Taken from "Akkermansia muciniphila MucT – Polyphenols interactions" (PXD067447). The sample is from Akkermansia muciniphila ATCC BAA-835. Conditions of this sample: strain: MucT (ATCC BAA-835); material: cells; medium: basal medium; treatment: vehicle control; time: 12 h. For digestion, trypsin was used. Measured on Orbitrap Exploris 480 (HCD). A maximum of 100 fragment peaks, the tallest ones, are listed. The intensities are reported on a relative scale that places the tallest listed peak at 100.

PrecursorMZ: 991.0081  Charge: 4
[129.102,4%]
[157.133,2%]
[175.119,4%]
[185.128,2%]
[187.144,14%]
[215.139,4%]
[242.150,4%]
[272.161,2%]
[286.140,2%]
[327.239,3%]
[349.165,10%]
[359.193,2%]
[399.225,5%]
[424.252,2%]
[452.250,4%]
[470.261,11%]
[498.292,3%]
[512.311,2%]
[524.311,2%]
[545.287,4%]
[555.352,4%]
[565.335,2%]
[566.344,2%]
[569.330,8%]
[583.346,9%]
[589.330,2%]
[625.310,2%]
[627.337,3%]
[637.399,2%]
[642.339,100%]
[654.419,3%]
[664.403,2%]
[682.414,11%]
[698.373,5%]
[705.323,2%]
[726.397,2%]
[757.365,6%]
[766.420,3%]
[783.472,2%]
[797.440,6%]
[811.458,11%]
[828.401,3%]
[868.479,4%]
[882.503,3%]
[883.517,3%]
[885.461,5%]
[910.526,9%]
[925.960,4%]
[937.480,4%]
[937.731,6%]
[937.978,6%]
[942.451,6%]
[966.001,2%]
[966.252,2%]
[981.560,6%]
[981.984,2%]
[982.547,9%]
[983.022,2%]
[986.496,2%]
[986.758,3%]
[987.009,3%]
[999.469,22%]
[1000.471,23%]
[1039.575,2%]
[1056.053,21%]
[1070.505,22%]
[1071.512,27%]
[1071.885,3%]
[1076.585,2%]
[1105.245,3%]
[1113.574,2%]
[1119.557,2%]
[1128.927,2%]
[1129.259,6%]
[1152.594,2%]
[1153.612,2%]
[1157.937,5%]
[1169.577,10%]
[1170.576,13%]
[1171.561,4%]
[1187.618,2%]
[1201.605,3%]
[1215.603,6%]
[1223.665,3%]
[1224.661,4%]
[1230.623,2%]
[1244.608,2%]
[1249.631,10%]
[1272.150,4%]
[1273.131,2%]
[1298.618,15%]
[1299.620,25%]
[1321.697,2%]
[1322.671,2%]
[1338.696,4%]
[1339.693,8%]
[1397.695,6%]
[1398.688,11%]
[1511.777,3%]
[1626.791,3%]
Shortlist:
1. TLGSMSATGQDKIKIGFDPMLPGFRHLPFNDLETAR: 0.90
Molecular formula: C176H278N48O52S2
Error: +0.2 ppm
Bonds covered: 13 of 35
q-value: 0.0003
Protein match: Acetylornithine and succinylornithine aminotransferase (Amuc_0872, B2UQH0)
Position in protein: 144-179
Measured neutral mass: 3960.003 Da
Residues whose order the peaks leave open: T1-L2, T8-K14, G16-F17, P19-L21, P22-D31, L32-A35
Peak annotations:
* 1056.053 = y18++
* 187.144 = a2
* 1249.631 = y34+++
* 937.978 = y34++++ 13C2
* 937.731 = y34++++ 13C
* 1129.259 = y30+++ 13C
* 1215.603 = y21++
* 1157.937 = y31+++
* 885.461 = y15++
* 215.139 = b2
* 175.119 = y1
* 1272.150 = y22++
* 925.960 = b18++
* 937.480 = y34++++
* 987.009 = prec-NH3++++ 13C
* 1105.245 = y29+++
* 766.420 = b15++
* 1201.605 = y32+++
* 986.758 = prec-NH3++++
* 986.496 = prec-H2O++++
* 1128.927 = y30+++
* 589.330 = y5
* 1113.574 = y19++
* 1230.623 = y33+++
* 272.161 = b3
* 359.193 = b4